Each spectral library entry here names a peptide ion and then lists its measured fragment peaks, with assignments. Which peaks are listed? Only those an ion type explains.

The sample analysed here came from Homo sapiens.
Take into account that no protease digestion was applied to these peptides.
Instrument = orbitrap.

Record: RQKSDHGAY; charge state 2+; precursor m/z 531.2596
110.071 69 Imm-H
112.087 6 Imm-R-NH3
136.076 19 Imm-Y
182.081 26 y1
195.088 12 int(HG)
253.094 5 int(DH)
285.167 5 b2
396.199 28 b7-H2O++
396.690 8 b7-NH3++
413.262 5 b3
447.199 6 y4
597.310 9 b5-H2O
598.295 8 b5-NH3
615.321 44 b5
724.383 85 a6
734.369 19 b6-H2O
752.378 70 b6
781.406 56 a7
809.404 100 b7
852.442 67 a8
862.428 28 b8-H2O
880.436 60 b8
1061.508 36 p
Assignment confidence: firm

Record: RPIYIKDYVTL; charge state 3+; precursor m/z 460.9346
114.091 35 y1-H2O
132.102 86 y1
136.076 100 Imm-Y
215.139 11 y2-H2O
233.150 33 y2
367.245 18 b3
502.314 15 a4
530.308 30 b4
615.397 36 a5
643.392 54 b5
771.488 28 b6
868.505 14 b7-H2O
886.515 73 b7
1021.583 37 a8
1049.578 24 b8
Assignment confidence: firm

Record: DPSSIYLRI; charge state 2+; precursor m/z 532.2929
132.102 9 y1
136.076 71 Imm-Y
173.128 5 int(SI-CO)
185.092 49 a2
195.076 7 b2-H2O
201.123 4 int(SI)
213.087 17 b2
249.160 9 int(IY-CO)
271.177 11 y2-NH3
277.155 8 int(IY)
282.109 12 b3-H2O
288.203 10 y2
300.119 6 b3
364.186 4 int(SIY)
369.140 9 b4-H2O
401.287 8 y3
547.327 4 y4-NH3
564.350 73 y4
677.434 28 y5
746.456 4 y6-H2O
764.467 59 y6
833.489 10 y7-H2O
851.498 100 y7
Assignment confidence: firm

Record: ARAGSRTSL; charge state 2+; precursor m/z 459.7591
112.087 2 Imm-R-NH3
132.102 3 y1
211.119 15 b2-NH3
219.134 5 y2
228.146 3 b2
291.659 1 b6-NH3++
342.182 1 b7-NH3++
372.199 2 int(RAGS)
563.315 1 y5
582.310 8 b6-NH3
599.337 6 b6
620.337 8 y6
673.363 2 y7-H2O
683.358 4 b7-NH3
691.373 29 y7
700.384 2 b7
770.389 6 b8-NH3
787.415 7 b8
830.448 14 y8-NH3
918.511 100 p
Assignment confidence: firm